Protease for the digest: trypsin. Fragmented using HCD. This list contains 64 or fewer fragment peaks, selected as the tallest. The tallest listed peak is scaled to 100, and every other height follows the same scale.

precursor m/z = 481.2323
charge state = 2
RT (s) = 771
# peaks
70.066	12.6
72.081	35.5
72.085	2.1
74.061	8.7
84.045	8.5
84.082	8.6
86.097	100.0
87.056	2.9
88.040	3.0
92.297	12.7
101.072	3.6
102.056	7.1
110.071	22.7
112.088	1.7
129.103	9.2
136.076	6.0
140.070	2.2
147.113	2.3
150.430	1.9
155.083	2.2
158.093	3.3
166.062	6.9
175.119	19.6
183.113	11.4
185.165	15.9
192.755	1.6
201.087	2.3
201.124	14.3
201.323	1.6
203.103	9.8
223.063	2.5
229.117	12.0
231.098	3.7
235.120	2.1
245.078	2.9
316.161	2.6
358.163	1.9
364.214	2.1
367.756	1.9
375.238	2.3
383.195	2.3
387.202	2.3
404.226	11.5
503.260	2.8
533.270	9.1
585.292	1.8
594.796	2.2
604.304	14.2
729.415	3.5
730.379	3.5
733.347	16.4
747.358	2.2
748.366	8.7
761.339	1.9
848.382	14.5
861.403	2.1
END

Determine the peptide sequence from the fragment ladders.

The 2+ precursor ion, m/z 481.2323, has neutral mass 960.450 Da.

y ladder from the C-terminus, baseline water + proton = 19.018:
y1 175.119: +156.101 = R
y? 404.226: +229.107 = a gap that may be Q + T (this step gives no order)
y? 533.270: +129.044 = E
y? 604.304: +71.034 = A
y? 733.347: +129.043 = E
y? 848.382: +115.035 = D
From the last y ion up to MH+: 113.08 = L/I

b series | from N-terminus | start H+ (1.007):
b2 229.117: +228.110 = a gap that may be D + L/I, or E + V, or M + P (this step gives no order)
b3 358.163: +129.046 = E

That gives LDEAE<229.107>R; these steps do not settle the rest. Any L could be I.

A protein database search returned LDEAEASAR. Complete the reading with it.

229.107 Da is ASA, whose residues add up to 229.106.
The whole peptide comes to 960.451 Da, against 960.450 measured.

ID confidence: almost certain
Matched peaks: {"immonium E-H2O": 84.05, "immonium L/I": 86.10, "immonium D": 88.04, "immonium E": 102.06, "immonium R-NH3": 112.09, "y1-NH3": 158.09, "y1": 175.12, "internal EA": 201.09, "a2": 201.12, "b2": 229.12, "internal DE": 245.08, "y3-NH3": 316.16, "b3": 358.16, "y4-NH3": 387.20, "y4": 404.23, "y5": 533.27, "y6": 604.30, "y7": 733.35, "y8": 848.38}